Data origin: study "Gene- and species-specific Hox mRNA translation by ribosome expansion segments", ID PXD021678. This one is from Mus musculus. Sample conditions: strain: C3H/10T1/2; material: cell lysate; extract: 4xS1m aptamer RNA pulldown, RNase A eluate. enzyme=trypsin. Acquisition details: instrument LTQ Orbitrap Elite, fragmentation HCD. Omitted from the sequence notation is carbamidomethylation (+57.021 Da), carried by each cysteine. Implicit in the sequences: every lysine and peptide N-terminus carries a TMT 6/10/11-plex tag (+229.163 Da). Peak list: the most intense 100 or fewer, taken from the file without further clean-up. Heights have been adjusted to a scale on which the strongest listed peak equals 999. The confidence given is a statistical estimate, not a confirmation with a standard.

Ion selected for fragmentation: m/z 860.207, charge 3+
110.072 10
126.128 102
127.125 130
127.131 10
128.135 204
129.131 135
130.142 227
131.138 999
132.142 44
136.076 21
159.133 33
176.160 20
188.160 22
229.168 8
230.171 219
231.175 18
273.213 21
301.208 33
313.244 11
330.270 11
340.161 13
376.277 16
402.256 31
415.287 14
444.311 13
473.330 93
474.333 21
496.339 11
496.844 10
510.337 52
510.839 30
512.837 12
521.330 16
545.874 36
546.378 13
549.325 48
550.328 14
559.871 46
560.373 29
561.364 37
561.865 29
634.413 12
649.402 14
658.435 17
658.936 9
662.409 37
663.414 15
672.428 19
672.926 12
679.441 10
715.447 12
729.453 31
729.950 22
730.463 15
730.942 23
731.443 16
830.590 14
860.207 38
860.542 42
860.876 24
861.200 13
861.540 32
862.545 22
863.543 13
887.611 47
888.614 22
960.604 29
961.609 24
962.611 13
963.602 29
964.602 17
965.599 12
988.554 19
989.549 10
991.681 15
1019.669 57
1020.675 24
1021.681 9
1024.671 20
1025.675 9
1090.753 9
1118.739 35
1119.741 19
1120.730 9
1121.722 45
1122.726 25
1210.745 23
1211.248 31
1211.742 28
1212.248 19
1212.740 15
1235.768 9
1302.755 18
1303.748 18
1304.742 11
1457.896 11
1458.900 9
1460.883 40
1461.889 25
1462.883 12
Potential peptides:
  ATFIKVPQNPHGKPK [near certain, 99%]
Molecular formula: C109[13C]16H204N26[15N]4O27; Calculated mass: 2577.5930 Da; Cleavages seen: 13 of 14; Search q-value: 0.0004; Organism: Mus musculus; Neutral mass: 2577.599 Da; Order taken from the database: P7-Q8
Labelled peaks:
376.277 → y_1
473.330 → y_2
830.590 → y_3
887.611 → y_4
444.311 → y_4(2+)
1024.671 → y_5
512.837 → y_5(2+)
1121.722 → y_6
561.364 → y_6(2+)
1235.768 → y_7
1460.883 → y_9
730.942 → y_9(2+)
301.208 → b_1
402.256 → b_2
549.325 → b_3
662.409 → b_4
1019.669 → b_5
510.337 → b_5(2+)
1118.739 → b_6
559.871 → b_6(2+)
672.428 → b_8(2+)
1457.896 → b_9
729.453 → b_9(2+)
273.213 → a_1
521.330 → a_3
634.413 → a_4
860.207 → parent(3+)
340.161 → internal PQN
415.287 → internal GK
649.402 → internal PHGK
110.072 → immonium H
230.171 → cleaved tag
126.128 → reporter ion
127.125 → reporter ion
127.131 → reporter ion
128.135 → reporter ion
129.131 → reporter ion
130.142 → reporter ion
131.138 → reporter ion
132.142 → reporter ion 13C
231.175 → cleaved tag 13C
474.333 → y_2 13C
510.839 → b_5(2+) 13C
550.328 → b_3 13C
560.373 → b_6(2+) 13C
561.865 → y_6(2+) 13C
663.414 → b_4 13C
672.926 → b_8(2+) 13C
729.950 → b_9(2+) 13C
731.443 → y_9(2+) 13C
860.542 → parent(3+) 13C
860.876 → parent(3+) 13C2
888.614 → y_4 13C
1020.675 → b_5 13C
1021.681 → b_5 13C2
1025.675 → y_5 13C
1119.741 → b_6 13C
1122.726 → y_6 13C
1458.900 → b_9 13C
1461.889 → y_9 13C
1462.883 → y_9 13C2